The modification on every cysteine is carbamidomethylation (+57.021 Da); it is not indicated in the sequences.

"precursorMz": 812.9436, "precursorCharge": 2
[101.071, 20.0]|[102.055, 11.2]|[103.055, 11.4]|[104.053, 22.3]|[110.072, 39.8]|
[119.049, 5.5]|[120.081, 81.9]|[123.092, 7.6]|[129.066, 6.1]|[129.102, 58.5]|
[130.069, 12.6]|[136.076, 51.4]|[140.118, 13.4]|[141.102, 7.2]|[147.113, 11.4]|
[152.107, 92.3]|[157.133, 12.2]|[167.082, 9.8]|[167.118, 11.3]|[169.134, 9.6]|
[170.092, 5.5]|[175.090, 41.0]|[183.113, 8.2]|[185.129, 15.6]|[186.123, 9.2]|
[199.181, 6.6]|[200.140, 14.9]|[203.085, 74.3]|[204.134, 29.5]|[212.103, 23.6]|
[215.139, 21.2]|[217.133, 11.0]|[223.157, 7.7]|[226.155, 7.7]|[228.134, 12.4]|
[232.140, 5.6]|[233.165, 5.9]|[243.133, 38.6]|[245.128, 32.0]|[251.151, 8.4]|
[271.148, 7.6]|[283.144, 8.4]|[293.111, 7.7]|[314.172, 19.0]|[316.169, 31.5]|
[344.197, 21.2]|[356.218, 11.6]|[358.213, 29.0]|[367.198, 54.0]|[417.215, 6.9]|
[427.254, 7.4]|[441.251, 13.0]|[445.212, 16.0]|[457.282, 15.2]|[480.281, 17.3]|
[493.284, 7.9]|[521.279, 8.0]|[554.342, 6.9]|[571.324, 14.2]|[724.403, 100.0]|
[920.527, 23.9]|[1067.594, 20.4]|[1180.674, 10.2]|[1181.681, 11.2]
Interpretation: MALELFK(cr)PFIYGK
Estimated probability: 99%
PTMs: crotonylation on K7
Formula: C81H121N15O18S
Theoretical neutral mass: 1623.8735 Da
Precursor error: -0.5 ppm
Share of listed intensity explained: 70%
Backbone bonds with an ion: 10 of 12
Taxon: Escherichia coli
Observed mass: 1623.873 Da
Assignments:
- 102.055: immonium E
- 104.053: immonium M
- 120.081: immonium F
- 129.102: y1-18
- 136.076: immonium Y
- 147.113: y1
- 157.133: int(AL-28)
- 175.090: a2
- 185.129: int(AL)
- 186.123: y2-18
- 203.085: b2
- 204.134: y2
- 215.139: int(LE-28)
- 217.133: int(PF-28)
- 243.133: int(LE)
- 245.128: int(PF)
- 314.172: int(ALE)
- 316.169: b3
- 344.197: int(FK(cr))
- 356.218: int(LEL)
- 358.213: int(PFI)
- 367.198: y3
- 417.215: a4
- 427.254: int(ALEL)
- 441.251: int(FK(cr)P)
- 445.212: b4
- 457.282: int(LFK(cr))
- 480.281: y4
- 521.279: int(PFIY)
- 724.403: y6
- 920.527: y7
- 1067.594: y8
- 1180.674: y9
- 1181.681: y9 isotope

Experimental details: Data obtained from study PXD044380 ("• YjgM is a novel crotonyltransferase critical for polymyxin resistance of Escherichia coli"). The sample under study is from Escherichia coli. Conditions of this sample: material: whole-cell protein; genotype: wild type; extract: crotonyl-lysine peptide enrichment. Proteins were cut into peptides with trypsin. Measured on Q Exactive (HCD).